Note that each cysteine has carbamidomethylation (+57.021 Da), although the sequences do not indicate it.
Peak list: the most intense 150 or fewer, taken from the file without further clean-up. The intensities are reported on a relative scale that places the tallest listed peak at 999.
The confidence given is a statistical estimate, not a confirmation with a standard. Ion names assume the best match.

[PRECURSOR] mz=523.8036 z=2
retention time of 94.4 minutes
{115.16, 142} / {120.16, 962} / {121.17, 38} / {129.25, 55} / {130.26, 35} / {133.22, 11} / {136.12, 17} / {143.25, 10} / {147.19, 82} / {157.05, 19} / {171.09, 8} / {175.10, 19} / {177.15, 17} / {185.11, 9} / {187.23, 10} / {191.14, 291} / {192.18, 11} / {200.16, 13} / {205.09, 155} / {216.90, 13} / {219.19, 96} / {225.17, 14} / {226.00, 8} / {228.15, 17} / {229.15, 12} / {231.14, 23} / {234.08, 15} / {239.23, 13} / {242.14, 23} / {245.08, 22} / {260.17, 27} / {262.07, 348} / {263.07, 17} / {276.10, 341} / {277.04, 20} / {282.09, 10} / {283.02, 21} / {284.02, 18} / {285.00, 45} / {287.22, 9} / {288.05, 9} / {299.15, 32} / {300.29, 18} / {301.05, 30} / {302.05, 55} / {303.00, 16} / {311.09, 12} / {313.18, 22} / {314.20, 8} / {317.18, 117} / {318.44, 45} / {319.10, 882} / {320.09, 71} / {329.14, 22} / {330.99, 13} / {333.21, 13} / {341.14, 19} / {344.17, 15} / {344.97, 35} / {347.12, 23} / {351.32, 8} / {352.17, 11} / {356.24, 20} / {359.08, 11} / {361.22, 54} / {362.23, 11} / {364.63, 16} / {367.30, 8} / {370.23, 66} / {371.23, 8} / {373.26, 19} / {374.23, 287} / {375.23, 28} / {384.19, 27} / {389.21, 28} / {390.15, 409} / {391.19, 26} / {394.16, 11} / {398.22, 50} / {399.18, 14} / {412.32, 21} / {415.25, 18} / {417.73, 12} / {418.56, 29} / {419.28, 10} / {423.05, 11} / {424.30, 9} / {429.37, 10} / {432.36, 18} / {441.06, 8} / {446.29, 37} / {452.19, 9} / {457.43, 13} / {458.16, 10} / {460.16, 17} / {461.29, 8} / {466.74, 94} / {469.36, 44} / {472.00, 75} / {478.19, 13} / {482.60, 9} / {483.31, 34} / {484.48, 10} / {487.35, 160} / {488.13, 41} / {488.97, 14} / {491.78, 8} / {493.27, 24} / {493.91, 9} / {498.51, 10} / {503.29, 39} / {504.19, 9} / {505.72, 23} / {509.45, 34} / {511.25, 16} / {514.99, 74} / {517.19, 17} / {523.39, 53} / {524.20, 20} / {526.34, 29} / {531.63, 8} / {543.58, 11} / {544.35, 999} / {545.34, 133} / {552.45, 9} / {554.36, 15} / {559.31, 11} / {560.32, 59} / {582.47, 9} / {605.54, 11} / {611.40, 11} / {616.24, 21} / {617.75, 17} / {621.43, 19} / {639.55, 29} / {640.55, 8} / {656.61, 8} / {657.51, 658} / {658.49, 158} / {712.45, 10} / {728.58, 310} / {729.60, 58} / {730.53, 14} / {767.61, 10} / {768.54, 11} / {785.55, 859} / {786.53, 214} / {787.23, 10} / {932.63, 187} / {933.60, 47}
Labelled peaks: 147.19 is y1 +K, 260.17 is y2 +L, 317.18 is y3 +G, 374.23 is y4 +G, 487.35 is y5 +I, 544.35 is y6 +G, 657.51 is y7 +L, 728.58 is y8 +A, 785.55 is y9 +G, 932.63 is y10 +F, 466.74 is y10++, 115.16 is b1 +[Carbamyl]-A, 262.07 is b2 +F, 319.10 is b3 +G, 390.15 is b4 +A, 503.29 is b5 +L, 560.32 is b6 +G, 242.14 is y2-H2O, 299.15 is y3-H2O, 301.05 is b3-H2O, 120.16 is imm(F), 375.23 is y4 M+1, 391.19 is b4 M+1, 504.19 is b5 M+1, 545.34 is y6 M+1, 658.49 is y7 M+1, 729.60 is y8 M+1, 786.53 is y9 M+1, 933.60 is y10 M+1
Putative IDs:
1) [Carbamyl]-AFGALGIGGLK, 90%
PTMs: carbamylation on the N-terminus | Elemental formula: C48H79N13O13 | Mass error: +0.6 ppm | Intensity explained: 70% | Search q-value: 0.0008 | Neutral mass: 1045.593 Da | Stretches of unproven order: none

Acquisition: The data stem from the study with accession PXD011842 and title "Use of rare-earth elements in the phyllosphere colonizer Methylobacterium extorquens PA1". The specimen is from Methylorubrum extorquens PA1. The study examines how rare-earth elements such as La3+ regulate methanol dehydrogenases and other proteins in the phyllosphere bacterium Methylobacterium extorquens PA1. Proteomes of bacteria recovered from Arabidopsis thaliana leaves (in planta) were compared with those of bacteria grown on plates, and La3+-regulated proteins were identified in defined media. Sample conditions: strain: PA1; material: bacterial cells. The protease here was trypsin. Instrument: Orbitrap Fusion; fragmentation: HCD. Fragments were measured at unit resolution, so match them within 0.5 m/z.